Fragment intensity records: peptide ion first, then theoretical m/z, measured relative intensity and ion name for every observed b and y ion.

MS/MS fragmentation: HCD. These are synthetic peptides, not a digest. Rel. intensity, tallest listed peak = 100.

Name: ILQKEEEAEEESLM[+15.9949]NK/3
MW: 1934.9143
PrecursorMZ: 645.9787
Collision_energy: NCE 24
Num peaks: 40
147.113 5 y1
227.175 49 b2
261.156 22 y2
304.657 4 y5++
355.234 12 b3
369.179 5 y6++
371.211 2 b6++
408.191 34 y3
433.700 11 y7++
435.732 14 b7++
471.251 25 b8++
483.329 2 b4
498.221 9 y8++
521.275 32 y4
533.740 7 y9++
535.772 40 b9++
598.261 1 y10++
600.293 41 b10++
608.307 100 y5
612.372 5 b5
664.814 24 b11++
708.330 11 b12++
737.350 88 y6
741.414 13 b6
764.872 2 b13++
791.351 22 y13++
855.380 90 y14++
866.392 75 y7
870.457 32 b7
895.412 2 b15++
911.922 40 y15++
941.494 39 b8
995.435 25 y8
1066.472 8 y9
1070.536 31 b9
1195.515 1 y10
1199.579 11 b10
1324.557 1 y11
1328.622 2 b11
1453.600 2 y12

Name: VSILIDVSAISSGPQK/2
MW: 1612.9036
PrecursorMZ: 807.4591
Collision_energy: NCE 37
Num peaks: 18
147.113 5 y1
187.108 34 b2
275.171 3 y2
300.192 49 b3
372.224 60 y3
413.276 31 b4
429.246 80 y4
516.278 57 y5
526.360 3 b5
603.310 100 y6
641.387 5 b6
716.394 32 y7
787.431 25 y8
874.463 63 y9
973.531 28 y10
1088.558 58 y11
1201.642 37 y12
1314.726 12 y13

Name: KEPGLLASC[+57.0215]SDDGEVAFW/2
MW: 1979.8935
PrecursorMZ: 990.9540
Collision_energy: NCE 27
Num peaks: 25
205.097 55 y1
258.145 7 b2
352.166 100 y2
412.219 1 b4
423.203 10 y3
522.271 5 y4
525.303 15 b5
637.290 3 b12++
638.387 19 b6
665.801 6 b13++
709.424 18 b7
730.322 58 b14++
779.856 40 b15++
796.456 8 b8
815.375 55 b16++
888.909 22 b17++
956.487 5 b9
1043.519 2 b10
1158.546 3 b11
1272.484 2 y11
1273.573 5 b12
1330.594 2 b13
1459.637 9 b14
1558.705 6 b15
1629.742 4 b16

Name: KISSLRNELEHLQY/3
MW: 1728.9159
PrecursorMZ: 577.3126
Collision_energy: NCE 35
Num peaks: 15
182.081 49 y1
242.186 16 b2
310.140 38 y2
423.224 5 y3
464.764 5 b8++
521.306 3 b9++
560.283 11 y4
585.828 30 b10++
654.357 100 b11++
710.899 38 b12++
744.876 43 y12++
774.928 3 b13++
801.418 27 y13++
802.409 8 y6
1170.648 8 b10

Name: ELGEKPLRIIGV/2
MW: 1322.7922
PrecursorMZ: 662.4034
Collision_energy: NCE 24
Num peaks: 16
243.134 6 b2
288.192 3 y3
429.198 18 b4
448.308 9 y8++
462.269 3 b8++
518.811 9 b9++
541.340 39 y10++
557.293 8 b5
557.377 3 y5
575.353 59 b10++
597.882 35 y11++
603.864 19 b11++
767.514 100 y7
895.609 21 y8
1036.615 5 b9
1081.673 15 y10

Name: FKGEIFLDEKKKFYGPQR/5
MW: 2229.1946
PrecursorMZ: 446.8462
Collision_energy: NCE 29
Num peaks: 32
175.119 19 y1
200.619 8 y3++
231.621 4 b4++
276.171 12 b2
288.163 1 b5++
303.178 6 y2
310.661 3 y5++
333.192 4 b3
384.195 1 y6++
384.561 4 y9+++
400.230 19 y3
427.575 18 y10+++
448.243 6 y7++
457.252 41 y4
462.235 41 b4
465.917 28 y11+++
503.612 100 y12+++
512.290 15 y8++
540.274 5 b9++
552.635 87 y13+++
575.319 21 b5
576.338 19 y9++
590.330 5 y14+++
620.315 24 y5
640.859 13 y10++
698.373 51 y11++
722.387 5 b6
754.915 13 y12++
767.383 14 y6
828.449 2 y13++
895.478 6 y7
1023.573 3 y8